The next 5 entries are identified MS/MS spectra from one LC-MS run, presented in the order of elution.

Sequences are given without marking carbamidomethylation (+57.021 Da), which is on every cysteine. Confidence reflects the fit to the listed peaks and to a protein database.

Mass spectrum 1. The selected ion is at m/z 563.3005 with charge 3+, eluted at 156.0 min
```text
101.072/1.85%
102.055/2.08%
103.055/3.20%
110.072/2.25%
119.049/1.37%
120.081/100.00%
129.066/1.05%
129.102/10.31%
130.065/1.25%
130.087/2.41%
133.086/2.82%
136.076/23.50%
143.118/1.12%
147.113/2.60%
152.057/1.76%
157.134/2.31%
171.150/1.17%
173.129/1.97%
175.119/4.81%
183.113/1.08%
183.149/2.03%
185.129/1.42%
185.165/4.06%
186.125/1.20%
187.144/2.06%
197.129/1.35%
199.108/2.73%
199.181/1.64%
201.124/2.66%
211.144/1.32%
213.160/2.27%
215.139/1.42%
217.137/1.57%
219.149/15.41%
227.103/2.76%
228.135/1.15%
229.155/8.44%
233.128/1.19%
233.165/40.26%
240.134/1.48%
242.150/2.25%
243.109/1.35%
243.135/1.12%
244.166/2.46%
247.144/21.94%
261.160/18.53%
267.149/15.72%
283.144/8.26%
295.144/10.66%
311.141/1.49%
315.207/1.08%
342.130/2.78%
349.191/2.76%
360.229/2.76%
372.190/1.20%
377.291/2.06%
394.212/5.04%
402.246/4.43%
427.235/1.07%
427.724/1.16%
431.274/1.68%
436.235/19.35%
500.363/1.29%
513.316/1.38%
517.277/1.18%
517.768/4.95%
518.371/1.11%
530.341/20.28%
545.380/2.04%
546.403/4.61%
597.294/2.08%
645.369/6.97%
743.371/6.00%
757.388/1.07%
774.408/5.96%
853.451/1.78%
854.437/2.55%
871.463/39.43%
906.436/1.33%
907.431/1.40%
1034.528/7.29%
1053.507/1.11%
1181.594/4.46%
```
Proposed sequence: FLVFFYPEDVRQK
Conf.: confident, 99%
Molecular formula: C83H118N18O20
Fragment matches:
m/z 120.08: Imm-F
m/z 233.17: a2
m/z 871.46: y7
m/z 136.08: Imm-Y
m/z 247.14: internal VF
m/z 530.34: y4
m/z 436.24: y7(2+)
m/z 261.16: b2
m/z 267.15: internal FF-CO
m/z 219.15: internal VF-CO
m/z 295.14: internal FF
m/z 129.10: y1-H2O
m/z 283.14: internal FY-CO
m/z 1034.53: y8
m/z 645.37: y5
m/z 774.41: y6
m/z 394.21: internal VFF
m/z 517.77: y8(2+)
m/z 1181.59: y9
m/z 185.17: internal LV-CO
m/z 342.13: internal PED
m/z 227.10: internal PE
m/z 360.23: b3
m/z 199.11: internal PE-CO
m/z 147.11: y1
m/z 854.44: y7-NH3
m/z 130.09: y1-NH3
m/z 213.16: internal LV
m/z 102.06: Imm-E
m/z 101.07: Imm-Q
m/z 853.45: y7-H2O
m/z 431.27: y3
m/z 311.14: internal FY
m/z 513.32: y4-NH3
m/z 427.72: y7-NH3(2+)
m/z 757.39: y6-NH3

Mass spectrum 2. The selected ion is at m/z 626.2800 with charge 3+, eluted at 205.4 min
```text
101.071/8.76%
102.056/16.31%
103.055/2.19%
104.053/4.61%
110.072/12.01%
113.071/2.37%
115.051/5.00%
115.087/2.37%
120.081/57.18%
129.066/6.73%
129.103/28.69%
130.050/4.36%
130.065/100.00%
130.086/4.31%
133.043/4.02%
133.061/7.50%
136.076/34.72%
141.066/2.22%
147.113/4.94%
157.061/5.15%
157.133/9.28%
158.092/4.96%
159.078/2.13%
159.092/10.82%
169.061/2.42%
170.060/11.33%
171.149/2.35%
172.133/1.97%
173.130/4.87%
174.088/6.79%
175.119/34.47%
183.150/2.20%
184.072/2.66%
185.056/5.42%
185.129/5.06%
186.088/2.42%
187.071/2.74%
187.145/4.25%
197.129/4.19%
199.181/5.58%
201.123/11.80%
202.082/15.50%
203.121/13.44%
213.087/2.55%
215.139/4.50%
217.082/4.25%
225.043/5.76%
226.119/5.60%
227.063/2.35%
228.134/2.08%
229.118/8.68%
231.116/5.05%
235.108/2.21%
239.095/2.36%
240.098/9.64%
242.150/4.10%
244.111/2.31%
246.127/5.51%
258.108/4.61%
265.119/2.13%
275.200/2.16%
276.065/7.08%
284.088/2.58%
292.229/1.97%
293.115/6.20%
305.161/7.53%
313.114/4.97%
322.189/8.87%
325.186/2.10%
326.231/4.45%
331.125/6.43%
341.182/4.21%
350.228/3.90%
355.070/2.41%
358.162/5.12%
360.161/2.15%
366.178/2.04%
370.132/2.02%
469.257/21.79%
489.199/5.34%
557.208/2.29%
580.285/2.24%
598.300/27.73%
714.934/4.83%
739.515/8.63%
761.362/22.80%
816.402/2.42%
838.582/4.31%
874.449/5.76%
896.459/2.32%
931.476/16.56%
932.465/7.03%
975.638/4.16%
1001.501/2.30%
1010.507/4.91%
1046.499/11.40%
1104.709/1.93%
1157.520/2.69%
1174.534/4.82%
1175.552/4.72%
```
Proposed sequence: NSEGWEQN[+0.9840]GLYEFFR
Conf.: fairly confident, 90%
Molecular formula: C85H113N21O28
Fragment matches:
m/z 120.08: Imm-F
m/z 136.08: Imm-Y
m/z 175.12: y1
m/z 598.30: y4
m/z 761.36: y5
m/z 469.26: y3
m/z 931.48: y7
m/z 102.06: Imm-E
m/z 202.08: b2
m/z 1046.50: y8
m/z 159.09: Imm-W
m/z 240.10: internal EQ-H2O
m/z 322.19: y2
m/z 101.07: Imm-Q
m/z 305.16: y2-NH3
m/z 174.09: a2
m/z 331.13: b3
m/z 293.12: internal YE
m/z 874.45: y6
m/z 185.06: b2-NH3
m/z 313.11: b3-H2O
m/z 158.09: y1-NH3
m/z 258.11: internal EQ
m/z 217.08: internal SE
m/z 187.07: internal EG
m/z 1157.52: y9-NH3
m/z 184.07: b2-H2O
m/z 169.06: internal EG-H2O
m/z 244.11: internal GW
m/z 557.21: b5-NH3
m/z 580.29: y4-H2O
m/z 265.12: internal YE-CO
m/z 159.08: internal EG-CO
m/z 370.13: b4-H2O

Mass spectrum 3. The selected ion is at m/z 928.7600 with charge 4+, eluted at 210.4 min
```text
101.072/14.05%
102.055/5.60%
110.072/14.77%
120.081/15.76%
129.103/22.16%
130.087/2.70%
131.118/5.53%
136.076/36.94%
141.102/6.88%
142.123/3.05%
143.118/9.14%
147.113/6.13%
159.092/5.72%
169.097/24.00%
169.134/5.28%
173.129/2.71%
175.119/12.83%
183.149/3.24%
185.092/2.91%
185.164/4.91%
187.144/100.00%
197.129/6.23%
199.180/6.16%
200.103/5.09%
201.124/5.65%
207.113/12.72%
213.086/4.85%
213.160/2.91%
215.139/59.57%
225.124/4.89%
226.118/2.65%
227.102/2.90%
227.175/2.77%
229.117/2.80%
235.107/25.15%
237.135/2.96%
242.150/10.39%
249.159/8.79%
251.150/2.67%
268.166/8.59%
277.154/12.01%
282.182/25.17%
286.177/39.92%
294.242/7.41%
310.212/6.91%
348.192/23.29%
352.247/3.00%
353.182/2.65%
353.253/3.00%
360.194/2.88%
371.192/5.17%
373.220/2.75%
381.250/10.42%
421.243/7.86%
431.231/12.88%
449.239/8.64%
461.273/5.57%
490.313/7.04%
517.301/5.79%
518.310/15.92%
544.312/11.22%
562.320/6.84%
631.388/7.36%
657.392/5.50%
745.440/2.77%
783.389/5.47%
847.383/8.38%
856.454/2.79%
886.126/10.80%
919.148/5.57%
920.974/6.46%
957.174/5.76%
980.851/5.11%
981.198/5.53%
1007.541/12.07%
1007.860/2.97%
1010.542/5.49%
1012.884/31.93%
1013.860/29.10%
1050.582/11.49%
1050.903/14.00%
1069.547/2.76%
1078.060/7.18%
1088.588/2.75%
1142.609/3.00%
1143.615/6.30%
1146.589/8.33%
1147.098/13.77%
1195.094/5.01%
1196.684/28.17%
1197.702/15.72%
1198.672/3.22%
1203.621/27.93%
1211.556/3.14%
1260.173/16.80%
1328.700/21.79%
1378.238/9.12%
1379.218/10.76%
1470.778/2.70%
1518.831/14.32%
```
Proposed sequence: TLAYLLPAIVHINHQPYLERGDGPICLVLAPTR with an M+1 precursor
Conf.: fairly confident, 90%
Molecular formula: C170H272N46O45S
Fragment matches:
m/z 187.14: a2
m/z 215.14: b2
m/z 286.18: b3
m/z 136.08: Imm-Y
m/z 1012.88: y27(3+)
m/z 1196.68: y11
m/z 1203.62: y21(2+)
m/z 282.18: internal LPA
m/z 235.11: internal AY
m/z 169.10: internal PA
m/z 348.19: internal LAY
m/z 1328.70: y23(2+)
m/z 1260.17: y22(2+)
m/z 518.31: internal PAIVH
m/z 110.07: Imm-H
m/z 1518.83: y27(2+)
m/z 101.07: Imm-Q
m/z 1147.10: y20(2+)+i
m/z 431.23: b4-H2O
m/z 175.12: y1
m/z 207.11: internal AY-CO
m/z 277.15: internal YL
m/z 1050.58: y28(3+)
m/z 544.31: b5-H2O
m/z 886.13: y23(3+)
m/z 381.25: internal PAIV
m/z 1378.24: y24(2+)
m/z 249.16: internal YL-CO
m/z 449.24: b4
m/z 268.17: b3-H2O
m/z 1146.59: y20(2+)
m/z 421.24: a4
m/z 1078.06: y19(2+)
m/z 141.10: internal PA-CO
m/z 562.32: b5
m/z 197.13: b2-H2O
m/z 199.18: internal LL-CO
m/z 102.06: Imm-E
m/z 919.15: y24(3+)
m/z 461.27: internal LAYL
m/z 657.39: b6-H2O
m/z 1195.09: y21-NH3(2+)
m/z 185.16: internal IV-CO
m/z 1142.61: y30(3+)
m/z 237.14: internal VH
m/z 213.16: internal IV
m/z 227.18: internal LL
m/z 1069.55: y19-NH3(2+)
m/z 373.22: y3
m/z 251.15: internal HI
m/z 226.12: internal QP

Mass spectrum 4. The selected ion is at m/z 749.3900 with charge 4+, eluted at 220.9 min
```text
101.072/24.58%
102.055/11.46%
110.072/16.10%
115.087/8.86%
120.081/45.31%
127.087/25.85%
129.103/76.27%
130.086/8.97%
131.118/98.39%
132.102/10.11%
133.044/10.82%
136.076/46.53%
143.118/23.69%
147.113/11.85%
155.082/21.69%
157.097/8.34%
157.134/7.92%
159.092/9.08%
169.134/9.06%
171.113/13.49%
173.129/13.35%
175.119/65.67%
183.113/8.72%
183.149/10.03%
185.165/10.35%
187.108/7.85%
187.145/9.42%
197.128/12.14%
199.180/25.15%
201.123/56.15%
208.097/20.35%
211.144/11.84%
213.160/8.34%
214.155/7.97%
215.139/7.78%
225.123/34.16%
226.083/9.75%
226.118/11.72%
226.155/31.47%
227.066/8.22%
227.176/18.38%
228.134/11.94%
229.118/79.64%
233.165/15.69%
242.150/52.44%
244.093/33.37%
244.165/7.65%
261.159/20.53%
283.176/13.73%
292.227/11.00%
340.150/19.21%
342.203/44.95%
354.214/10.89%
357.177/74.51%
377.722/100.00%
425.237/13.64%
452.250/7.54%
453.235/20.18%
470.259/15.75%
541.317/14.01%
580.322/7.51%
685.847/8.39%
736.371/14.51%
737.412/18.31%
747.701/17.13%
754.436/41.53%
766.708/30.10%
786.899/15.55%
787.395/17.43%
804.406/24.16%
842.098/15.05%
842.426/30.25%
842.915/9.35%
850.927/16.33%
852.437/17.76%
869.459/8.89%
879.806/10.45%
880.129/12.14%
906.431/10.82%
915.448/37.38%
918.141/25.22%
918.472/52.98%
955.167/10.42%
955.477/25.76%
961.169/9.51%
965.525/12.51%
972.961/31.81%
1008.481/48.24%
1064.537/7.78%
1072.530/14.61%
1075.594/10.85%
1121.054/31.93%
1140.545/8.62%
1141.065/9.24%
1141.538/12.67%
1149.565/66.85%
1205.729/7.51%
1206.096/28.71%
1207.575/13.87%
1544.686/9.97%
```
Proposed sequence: LQDLLLGPKADEQTTCEVLDYFLRR with an M+1 precursor
Conf.: fairly confident, 90%
Molecular formula: C132H213N35O42S
Fragment matches:
m/z 377.72: y5(2+)
m/z 229.12: internal DL
m/z 357.18: b3
m/z 1149.57: y19(2+)
m/z 175.12: y1
m/z 201.12: internal DL-CO
m/z 918.47: y23(3+)+i
m/z 242.15: b2
m/z 1008.48: y16(2+)
m/z 136.08: Imm-Y
m/z 120.08: Imm-F
m/z 342.20: internal DLL
m/z 754.44: y5
m/z 915.45: y14(2+)
m/z 225.12: b2-NH3
m/z 244.09: internal QD
m/z 1121.05: y18(2+)
m/z 972.96: y15(2+)
m/z 226.16: internal PK
m/z 842.43: y21(3+)+i
m/z 766.71: y19(3+)
m/z 1206.10: y20(2+)
m/z 127.09: internal GP-CO
m/z 918.14: y23(3+)
m/z 199.18: internal LL-CO
m/z 101.07: Imm-Q
m/z 804.41: y20(3+)
m/z 143.12: internal LG-CO
m/z 155.08: internal GP
m/z 261.16: internal FL
m/z 453.24: b4-NH3
m/z 340.15: b3-NH3
m/z 227.18: internal LL
m/z 737.41: y5-NH3
m/z 852.44: y6-NH3
m/z 787.40: y12(2+)+i
m/z 747.70: y18(3+)
m/z 850.93: y13(2+)
m/z 470.26: b4
m/z 233.17: internal FL-CO
m/z 786.90: y12(2+)
m/z 842.10: y21(3+)
m/z 1072.53: y17(2+)
m/z 736.37: y11(2+)
m/z 541.32: y8(2+)
m/z 283.18: internal GPK
m/z 171.11: internal LG
m/z 965.53: y7-NH3
m/z 102.06: Imm-E
m/z 354.21: internal GPKA
m/z 133.04: Imm-C(cam)
m/z 906.43: y14-H2O(2+)
m/z 879.81: y22(3+)
m/z 185.17: internal VL-CO
m/z 869.46: y6
m/z 1140.55: y19-H2O(2+)
m/z 685.85: y10(2+)
m/z 213.16: internal VL
m/z 214.16: a2
m/z 452.25: b4-H2O
m/z 580.32: internal YFLR

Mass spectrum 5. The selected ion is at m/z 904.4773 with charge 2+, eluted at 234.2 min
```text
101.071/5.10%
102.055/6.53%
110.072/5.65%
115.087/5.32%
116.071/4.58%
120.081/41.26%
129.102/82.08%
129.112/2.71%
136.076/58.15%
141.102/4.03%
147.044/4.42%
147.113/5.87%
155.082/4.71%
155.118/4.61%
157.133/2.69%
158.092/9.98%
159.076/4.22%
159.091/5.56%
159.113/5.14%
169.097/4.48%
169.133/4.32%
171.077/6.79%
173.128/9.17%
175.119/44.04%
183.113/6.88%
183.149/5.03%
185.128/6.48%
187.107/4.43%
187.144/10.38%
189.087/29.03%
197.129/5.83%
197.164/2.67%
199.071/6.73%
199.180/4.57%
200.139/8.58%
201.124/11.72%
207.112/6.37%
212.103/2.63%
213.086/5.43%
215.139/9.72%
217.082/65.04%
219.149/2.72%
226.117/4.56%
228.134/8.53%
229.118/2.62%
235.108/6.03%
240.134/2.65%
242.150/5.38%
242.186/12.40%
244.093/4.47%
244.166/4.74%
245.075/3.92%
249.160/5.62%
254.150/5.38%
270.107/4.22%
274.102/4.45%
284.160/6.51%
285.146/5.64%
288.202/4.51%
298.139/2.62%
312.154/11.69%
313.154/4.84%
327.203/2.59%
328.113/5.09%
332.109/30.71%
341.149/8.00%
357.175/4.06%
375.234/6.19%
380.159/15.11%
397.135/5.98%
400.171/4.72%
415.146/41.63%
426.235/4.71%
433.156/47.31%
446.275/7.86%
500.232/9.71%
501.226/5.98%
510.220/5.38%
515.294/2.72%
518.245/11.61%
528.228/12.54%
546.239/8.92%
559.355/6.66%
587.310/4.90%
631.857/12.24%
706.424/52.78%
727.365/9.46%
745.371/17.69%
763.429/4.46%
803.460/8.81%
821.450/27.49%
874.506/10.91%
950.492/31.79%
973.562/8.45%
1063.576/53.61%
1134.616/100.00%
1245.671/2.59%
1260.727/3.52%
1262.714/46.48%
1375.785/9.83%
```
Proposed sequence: SEDTLKALEDFLASLR
Conf.: confident, 99%
Molecular formula: C79H130N20O28
Fragment matches:
m/z 1134.62: y10
m/z 217.08: b2
m/z 1063.58: y9
m/z 706.42: y6
m/z 433.16: b4
m/z 1262.71: y11
m/z 175.12: y1
m/z 415.15: b4-H2O
m/z 120.08: Imm-F
m/z 950.49: y8
m/z 332.11: b3
m/z 189.09: a2
m/z 821.45: y7
m/z 745.37: b7
m/z 528.23: b5-H2O
m/z 242.19: internal LK
m/z 631.86: y11(2+)
m/z 201.12: internal SL
m/z 518.25: a5
m/z 187.14: internal TL-CO
m/z 158.09: y1-NH3
m/z 1375.79: y12
m/z 215.14: internal TL
m/z 727.37: b7-H2O
m/z 173.13: internal SL-CO
m/z 546.24: b5
m/z 200.14: internal KA
m/z 446.28: y4
m/z 183.11: internal SL-H2O
m/z 199.07: b2-H2O
m/z 559.36: y5
m/z 102.06: Imm-E
m/z 185.13: internal AL
m/z 375.23: y3
m/z 197.13: internal TL-H2O
m/z 288.20: y2
m/z 159.08: internal AS
m/z 245.08: internal ED
m/z 129.11: Imm-R
m/z 157.13: internal AL-CO
m/z 1245.67: y11-NH3

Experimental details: The sample originates from Homo sapiens. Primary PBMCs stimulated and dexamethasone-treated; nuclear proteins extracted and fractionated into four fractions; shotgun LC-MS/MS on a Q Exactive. The sample: material: peripheral blood mononuclear cells; treatment: inflammatory stimulation plus dexamethasone; extract: nuclear proteins; method: Q Exactive LC-MS/MS. Enzyme: trypsin. For these spectra the fragmentation method was HCD.